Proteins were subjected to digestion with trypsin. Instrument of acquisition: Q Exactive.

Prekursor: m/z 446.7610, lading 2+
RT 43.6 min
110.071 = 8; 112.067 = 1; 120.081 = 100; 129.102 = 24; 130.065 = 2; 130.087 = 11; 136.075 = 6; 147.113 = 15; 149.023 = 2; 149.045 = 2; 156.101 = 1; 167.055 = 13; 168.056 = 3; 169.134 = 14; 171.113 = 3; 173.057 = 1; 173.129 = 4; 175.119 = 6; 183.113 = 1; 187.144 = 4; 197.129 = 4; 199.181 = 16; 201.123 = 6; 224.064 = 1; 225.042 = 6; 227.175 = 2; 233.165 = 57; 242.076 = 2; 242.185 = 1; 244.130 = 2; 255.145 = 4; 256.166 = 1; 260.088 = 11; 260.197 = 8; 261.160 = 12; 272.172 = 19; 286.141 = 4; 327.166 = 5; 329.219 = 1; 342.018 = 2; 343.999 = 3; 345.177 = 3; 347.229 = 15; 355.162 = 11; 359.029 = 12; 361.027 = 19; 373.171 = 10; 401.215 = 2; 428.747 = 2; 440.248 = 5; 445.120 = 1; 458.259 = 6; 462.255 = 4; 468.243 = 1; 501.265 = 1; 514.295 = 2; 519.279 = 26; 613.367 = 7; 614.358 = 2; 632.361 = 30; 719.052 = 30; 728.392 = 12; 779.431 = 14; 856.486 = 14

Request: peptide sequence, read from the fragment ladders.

Neutral mass 891.507 Da (precursor m/z 446.7610, 2+).

Stepping through the y ions from the C-terminus, beginning from water plus a proton (19.018):
y1 147.113: +128.095 = K
y2 260.197: +113.084 = L/I
y3 347.229: +87.032 = S
y4 462.255: +115.026 = D
y5 519.279: +57.024 = G
y6 632.361: +113.082 = L/I
y7 779.431: +147.070 = F
Going from the last y ion to the whole peptide (MH+): 113.08 = L/I

The peptide comes out as LFIGDSLK, calculated mass 891.507 Da. Note that the steps do not separate L from I.

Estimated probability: 99%
Annotated peaks:
y1 147.11
y2 260.20
y3 347.23
y4 462.26
y5 519.28
y6 632.36
y7 779.43
b2 261.16
y1-H2O 129.10
y1-NH3 130.09
y2-H2O 242.19
y3-H2O 329.22
y5-H2O 501.27
b7-H2O 728.39
a2 233.17
internal IG 171.11
internal GD 173.06
internal SL-CO 173.13
internal SL-H2O 183.11
internal SL 201.12
internal GDS-H2O 242.08
internal GDS 260.09
internal IGD 286.14
internal IGDS 373.17
imm. F 120.08